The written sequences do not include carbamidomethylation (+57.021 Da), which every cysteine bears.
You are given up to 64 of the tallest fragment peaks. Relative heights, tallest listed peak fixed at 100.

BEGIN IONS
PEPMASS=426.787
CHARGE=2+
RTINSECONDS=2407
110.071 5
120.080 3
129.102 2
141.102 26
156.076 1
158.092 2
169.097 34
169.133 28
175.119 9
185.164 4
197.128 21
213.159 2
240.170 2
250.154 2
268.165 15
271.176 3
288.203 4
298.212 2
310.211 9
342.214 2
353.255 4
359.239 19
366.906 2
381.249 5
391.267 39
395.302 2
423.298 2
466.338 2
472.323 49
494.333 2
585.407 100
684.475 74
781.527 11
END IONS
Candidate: APVLLALR
Estimated probability: 0.99
Runners-up: n/a
Mods: none | Chemical formula: C40H73N11O9 | Intensity explained: 97% | Measured neutral mass: 851.559 Da | Termini: one end was not made by the enzyme | Residues the ladder does not order: none
Fragment ions: {"a2": 141.102, "y1-NH3": 158.092, "b2": 169.097, "int. PV-CO": 169.133, "y1": 175.119, "int. VL-CO": 185.164, "int. PV": 197.128, "int. VL": 213.159, "a3": 240.170, "b3-H2O": 250.154, "b3": 268.165, "y2-NH3": 271.176, "y2": 288.203, "int. LLA": 298.212, "int. PVL": 310.211, "y3-NH3": 342.214, "a4": 353.255, "y3": 359.239, "b4": 381.249, "y7^2": 391.267, "int. PVLL": 423.298, "a5": 466.338, "y4": 472.323, "b5": 494.333, "y5": 585.407, "y6": 684.475, "y7": 781.527}

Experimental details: Sample details: run type: standard; material: synthetic tryptic peptide pool. MS2 spectra: HCD, acquired on Orbitrap Fusion ETD. The peptides are synthetic standards.